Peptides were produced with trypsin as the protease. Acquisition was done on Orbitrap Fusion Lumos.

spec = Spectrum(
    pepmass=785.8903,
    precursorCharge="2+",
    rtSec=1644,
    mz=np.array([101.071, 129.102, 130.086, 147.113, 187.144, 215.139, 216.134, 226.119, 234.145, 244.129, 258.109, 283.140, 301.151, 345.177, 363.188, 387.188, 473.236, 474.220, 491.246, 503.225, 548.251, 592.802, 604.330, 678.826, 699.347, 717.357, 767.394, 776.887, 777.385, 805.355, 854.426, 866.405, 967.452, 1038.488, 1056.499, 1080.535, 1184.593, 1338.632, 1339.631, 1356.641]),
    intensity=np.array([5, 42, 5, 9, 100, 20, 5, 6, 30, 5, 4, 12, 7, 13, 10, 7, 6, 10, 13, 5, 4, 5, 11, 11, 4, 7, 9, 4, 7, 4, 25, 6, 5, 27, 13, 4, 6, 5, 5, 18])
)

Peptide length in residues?
Number of residues: 13.

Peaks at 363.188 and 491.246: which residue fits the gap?
Delta = 128.058; match: glutamine (Q) (residue mass 128.059).

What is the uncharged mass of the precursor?
It comes to 1569.766 Da, via (m/z − 1.00728) × 2.

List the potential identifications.
  TIGDKW[Oxidation]SYLQESK - 90%

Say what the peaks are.
imm. Q at 101.071, y1-H2O at 129.102, y1-NH3 at 130.086, y1 at 147.113, a2 at 187.144, b2 at 215.139, y2-H2O at 216.134, y2 at 234.145, internal DK at 244.129, internal QE at 258.109, internal GDK at 301.151, y3-H2O at 345.177, y3 at 363.188, b4 at 387.188, y4-H2O at 473.236, y4-NH3 at 474.220, y4 at 491.246, internal GDKW[Oxidation] at 503.225, y9²⁺ at 592.802, y5 at 604.330, y11²⁺ at 678.826, b6-H2O at 699.347, b6 at 717.357, y6 at 767.394, parent-H2O²⁺ at 776.887, parent-NH3²⁺ at 777.385, y7 at 854.426, b8 at 967.452, y8-H2O at 1038.488, y8 at 1056.499, b9 at 1080.535, y9 at 1184.593, y11-H2O at 1338.632, y11-H2O+i at 1339.631, y11 at 1356.641

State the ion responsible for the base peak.
For m/z 187.144, the assignment is a2: the first 2 residues (TI), charge 1+, minus CO.

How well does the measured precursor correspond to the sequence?
Calculated m/z 785.8910 implies an error of -0.9 ppm.

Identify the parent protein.
Thiol:disulfide interchange protein DsbD (PIOMA14_I_1931, A0A0T7AN77), residues 645 to 657; the same sequence is also encoded elsewhere (other genes: 12).

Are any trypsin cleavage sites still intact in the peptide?
1, on the C-terminal side of K5.